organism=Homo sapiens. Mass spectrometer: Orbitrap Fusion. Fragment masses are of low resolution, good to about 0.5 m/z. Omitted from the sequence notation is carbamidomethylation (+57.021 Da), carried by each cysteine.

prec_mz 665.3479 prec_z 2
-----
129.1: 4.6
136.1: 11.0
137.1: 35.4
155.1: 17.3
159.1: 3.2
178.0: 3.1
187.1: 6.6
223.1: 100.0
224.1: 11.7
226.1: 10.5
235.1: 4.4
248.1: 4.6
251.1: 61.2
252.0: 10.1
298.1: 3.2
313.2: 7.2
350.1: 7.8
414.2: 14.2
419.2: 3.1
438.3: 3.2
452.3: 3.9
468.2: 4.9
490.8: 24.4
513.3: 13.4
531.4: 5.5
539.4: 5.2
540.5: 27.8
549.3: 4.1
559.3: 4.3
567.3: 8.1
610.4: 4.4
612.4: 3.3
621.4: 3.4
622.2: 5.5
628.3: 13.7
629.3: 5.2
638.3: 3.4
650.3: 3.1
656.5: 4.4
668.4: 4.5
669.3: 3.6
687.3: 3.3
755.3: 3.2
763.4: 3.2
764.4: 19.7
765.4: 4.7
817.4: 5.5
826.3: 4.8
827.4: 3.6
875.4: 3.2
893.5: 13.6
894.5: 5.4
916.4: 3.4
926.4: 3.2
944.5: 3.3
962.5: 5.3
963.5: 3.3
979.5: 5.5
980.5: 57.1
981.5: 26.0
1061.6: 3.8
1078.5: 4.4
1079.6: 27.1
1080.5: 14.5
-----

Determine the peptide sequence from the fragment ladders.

The neutral mass is 1328.681 Da for the 2+ precursor at m/z 665.3479.

y ions, from the C-terminus, starting at water plus a proton (19.018):
y(n) 155.1: +136.1 = residues left unassigned
y(n) 226.1: +71.0 = A
y(n) 313.2: +87.1 = S
y(n) 414.2: +101.0 = T
y(n) 513.3: +99.1 = V
y(n) 628.3: +115.0 = D
y(n) 764.4: +136.1 = residues left unassigned
y(n) 893.5: +129.1 = E
y(n) 980.5: +87.0 = S
y(n) 1079.6: +99.1 = V
Delta mass, final y ion to intact peptide (MH+): 250.1 = a gap, perhaps H + L/I, or S + Y

b ladder, starting at 1.007 for a proton, read from the N-terminus:
b2 251.1: +250.1 = a gap, perhaps H + L/I, or S + Y
b3 350.1: +99.0 = V
b(n) 817.4: +467.3 = residues left unassigned
b(n) 916.4: +99.0 = V

What the steps support is [250.1]VSE[136.1]DVTSA[136.1]; they leave the rest open.

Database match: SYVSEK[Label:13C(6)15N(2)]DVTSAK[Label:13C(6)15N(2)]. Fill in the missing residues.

Gap 250.1 -> SY (250.095)
Gap 136.1 -> K[Label:13C(6)15N(2)] (136.109)
Gap 136.1 -> K[Label:13C(6)15N(2)] (136.109)
The whole peptide comes to 1328.679 Da, against 1328.681 measured.

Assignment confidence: 99%
Fragment annotation:
136.1 immonium Y
137.1 y1-18
155.1 y1
223.1 a2
226.1 y2
251.1 b2
313.2 y3
350.1 b3
414.2 y4
419.2 b4-18
490.8 y9^2
513.3 y5
540.5 y10^2
610.4 y6-18
628.3 y6
629.3 y6 iso1
764.4 y7
765.4 y7 iso1
817.4 b7
875.4 y8-18
893.5 y8
894.5 y8 iso1
916.4 b8
962.5 y9-18
980.5 y9
981.5 y9 iso1
1061.6 y10-18
1079.6 y10
1080.5 y10 iso1